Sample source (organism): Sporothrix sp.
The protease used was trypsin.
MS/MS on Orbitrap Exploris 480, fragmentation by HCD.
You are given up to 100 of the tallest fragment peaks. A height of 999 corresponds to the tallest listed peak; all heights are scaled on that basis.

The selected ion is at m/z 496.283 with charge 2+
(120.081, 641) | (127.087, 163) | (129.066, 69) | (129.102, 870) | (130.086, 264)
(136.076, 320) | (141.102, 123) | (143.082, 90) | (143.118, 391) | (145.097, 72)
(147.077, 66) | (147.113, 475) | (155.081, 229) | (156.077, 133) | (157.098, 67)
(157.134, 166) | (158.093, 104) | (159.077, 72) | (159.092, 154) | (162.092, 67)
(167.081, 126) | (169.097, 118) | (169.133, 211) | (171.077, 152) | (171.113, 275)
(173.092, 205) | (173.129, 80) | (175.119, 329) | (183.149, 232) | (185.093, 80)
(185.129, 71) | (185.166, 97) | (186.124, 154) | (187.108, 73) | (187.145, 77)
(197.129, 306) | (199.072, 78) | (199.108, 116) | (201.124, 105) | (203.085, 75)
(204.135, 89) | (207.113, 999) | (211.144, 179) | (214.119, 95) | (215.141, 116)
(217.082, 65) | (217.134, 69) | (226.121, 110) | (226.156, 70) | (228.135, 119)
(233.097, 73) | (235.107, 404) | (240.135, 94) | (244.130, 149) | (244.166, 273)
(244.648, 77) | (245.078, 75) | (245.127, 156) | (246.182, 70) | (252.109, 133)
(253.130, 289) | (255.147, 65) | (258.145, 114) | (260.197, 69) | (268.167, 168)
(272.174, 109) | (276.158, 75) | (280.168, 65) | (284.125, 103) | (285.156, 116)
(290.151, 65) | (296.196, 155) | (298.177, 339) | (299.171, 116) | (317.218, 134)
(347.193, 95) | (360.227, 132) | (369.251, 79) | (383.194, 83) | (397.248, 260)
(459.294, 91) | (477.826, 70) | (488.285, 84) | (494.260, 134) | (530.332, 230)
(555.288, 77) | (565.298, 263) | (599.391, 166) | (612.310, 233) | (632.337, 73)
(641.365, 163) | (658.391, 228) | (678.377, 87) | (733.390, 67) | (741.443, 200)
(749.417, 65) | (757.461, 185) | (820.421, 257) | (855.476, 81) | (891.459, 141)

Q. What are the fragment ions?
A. 147.113 -> y1 +K; 246.182 -> y2 +V; 360.227 -> y3 +N; 459.294 -> y4 +V; 530.332 -> y5 +A; 658.391 -> y6 +Q; 757.461 -> y7 +V; 235.107 -> b2 +SF; 632.337 -> b6; 129.102 -> y1-H2O; 130.086 -> y1-NH3; 641.365 -> y6-NH3; 207.113 -> a2; 285.156 -> int(AVN); 299.171 -> int(VQA); 120.081 -> F immonium

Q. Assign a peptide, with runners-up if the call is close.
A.
1. SFVQAVNVK (confidence 99%)

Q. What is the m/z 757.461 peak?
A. That peak, m/z 757.461, is y7: the last 7 residues (VQAVNVK), charge 1+.

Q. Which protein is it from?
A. 60S ribosomal protein L31B (RPL31B, A0ABP0AM05, Sporothrix eucalyptigena), residues 103 to 111 (other genes whose proteins hold it: 1).

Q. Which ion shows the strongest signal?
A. You are looking at a2 at m/z 207.113, which corresponds to the first 2 residues (SF), charge 1+, minus CO.

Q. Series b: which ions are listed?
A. b2 and b6.